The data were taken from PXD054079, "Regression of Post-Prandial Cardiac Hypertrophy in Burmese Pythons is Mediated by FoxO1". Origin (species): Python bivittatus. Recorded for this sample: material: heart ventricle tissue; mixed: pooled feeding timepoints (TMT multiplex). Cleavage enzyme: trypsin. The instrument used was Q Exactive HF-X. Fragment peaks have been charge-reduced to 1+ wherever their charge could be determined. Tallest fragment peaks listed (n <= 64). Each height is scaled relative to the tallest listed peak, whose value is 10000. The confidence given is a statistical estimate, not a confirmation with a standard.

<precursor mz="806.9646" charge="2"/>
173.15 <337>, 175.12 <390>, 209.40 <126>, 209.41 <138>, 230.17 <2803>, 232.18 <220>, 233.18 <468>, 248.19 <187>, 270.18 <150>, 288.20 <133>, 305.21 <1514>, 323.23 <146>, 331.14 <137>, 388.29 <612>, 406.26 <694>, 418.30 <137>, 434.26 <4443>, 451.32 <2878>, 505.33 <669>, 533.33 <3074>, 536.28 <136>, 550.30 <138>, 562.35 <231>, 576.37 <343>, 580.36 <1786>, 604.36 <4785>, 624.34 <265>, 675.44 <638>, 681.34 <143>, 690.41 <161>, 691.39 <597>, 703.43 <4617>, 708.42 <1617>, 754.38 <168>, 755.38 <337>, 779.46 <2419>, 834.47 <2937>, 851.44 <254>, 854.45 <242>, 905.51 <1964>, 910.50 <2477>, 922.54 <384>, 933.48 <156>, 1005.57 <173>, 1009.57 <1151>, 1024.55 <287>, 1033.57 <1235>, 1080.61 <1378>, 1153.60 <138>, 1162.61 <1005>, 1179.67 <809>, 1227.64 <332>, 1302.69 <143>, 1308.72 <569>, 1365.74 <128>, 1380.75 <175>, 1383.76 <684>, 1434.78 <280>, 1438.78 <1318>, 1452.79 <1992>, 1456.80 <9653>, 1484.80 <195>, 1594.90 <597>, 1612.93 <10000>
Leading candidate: [TMTpro]-EVAVMAQEK[TMTpro]
Confidence: 99%
Lower-ranked matches: none
Monoisotopic mass: 1611.9151 Da
Precursor mass error: -0.3 ppm
Intensity explained: 69%
Bonds covered: 8 of 8
Protein's organism: Python bivittatus
Observed mass: 1611.915 Da
Order taken from the database: none
Peak labels:
| m/z | ion |
|---|---|
| 305.21 | tag ion |
| 331.14 | int. MAQ |
| 406.26 | a1 |
| 434.26 | b1 |
| 451.32 | y1 |
| 505.33 | a2 |
| 533.33 | b2 |
| 562.35 | y2-H2O |
| 576.37 | a3 |
| 580.36 | y2 |
| 604.36 | b3 |
| 675.44 | a4 |
| 690.41 | y3-H2O |
| 691.39 | y3-NH3 |
| 703.43 | b4 |
| 708.42 | y3 |
| 779.46 | y4 |
| 834.47 | b5 |
| 905.51 | b6 |
| 910.50 | y5 |
| 1005.57 | a7 |
| 1009.57 | y6 |
| 1033.57 | b7 |
| 1080.61 | y7 |
| 1162.61 | b8 |
| 1179.67 | y8 |
| 1612.93 | prec |